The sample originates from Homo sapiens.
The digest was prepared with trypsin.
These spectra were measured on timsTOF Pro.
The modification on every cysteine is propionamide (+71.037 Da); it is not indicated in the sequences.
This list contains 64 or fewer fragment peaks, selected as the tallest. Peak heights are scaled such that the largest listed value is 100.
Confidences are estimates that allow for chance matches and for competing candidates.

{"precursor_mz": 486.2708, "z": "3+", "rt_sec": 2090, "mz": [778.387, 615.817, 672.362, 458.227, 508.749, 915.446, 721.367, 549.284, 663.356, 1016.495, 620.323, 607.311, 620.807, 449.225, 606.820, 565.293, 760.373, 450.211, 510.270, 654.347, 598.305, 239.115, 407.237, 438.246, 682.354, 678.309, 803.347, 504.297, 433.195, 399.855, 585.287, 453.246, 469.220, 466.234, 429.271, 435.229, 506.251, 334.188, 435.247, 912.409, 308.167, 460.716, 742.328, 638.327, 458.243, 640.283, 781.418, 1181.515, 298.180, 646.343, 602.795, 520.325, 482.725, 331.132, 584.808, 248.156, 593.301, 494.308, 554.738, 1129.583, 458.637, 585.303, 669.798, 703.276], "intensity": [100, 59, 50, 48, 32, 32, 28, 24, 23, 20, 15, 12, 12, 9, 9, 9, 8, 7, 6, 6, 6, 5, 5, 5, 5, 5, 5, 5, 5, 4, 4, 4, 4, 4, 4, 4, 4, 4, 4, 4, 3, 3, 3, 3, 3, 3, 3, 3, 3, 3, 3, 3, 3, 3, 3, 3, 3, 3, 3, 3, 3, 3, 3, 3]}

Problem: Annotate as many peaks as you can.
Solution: internal TH = 239.115 | internal LTLT = 429.271 | y_8-H2O^2 = 449.225 | y_3 = 450.211 | internal TLTH = 453.246 | y_8^2 = 458.227 | b_10^2 = 504.297 | y_9^2 = 508.749 | y_4 = 549.284 | y_10^2 = 565.293 | y_11-H2O^2 = 606.820 | y_11-NH3^2 = 607.311 | y_11^2 = 615.817 | y_5 = 620.323 | y_12-H2O^2 = 663.356 | y_12^2 = 672.362 | y_6 = 721.367 | y_7-H2O = 760.373 | y_7 = 778.387 | y_8 = 915.446 | y_9 = 1016.495 | y_10 = 1129.583

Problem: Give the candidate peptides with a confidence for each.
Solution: ILTLTHGTAVCTR - 0.99

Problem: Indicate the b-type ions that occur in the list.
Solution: b10.

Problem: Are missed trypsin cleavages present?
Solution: Zero.

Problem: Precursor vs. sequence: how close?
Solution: Theory gives m/z 486.2695; the error is then +2.6 ppm.

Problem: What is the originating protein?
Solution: Fatty acid-binding protein, heart (FABP3, P05413), residues 115 to 127.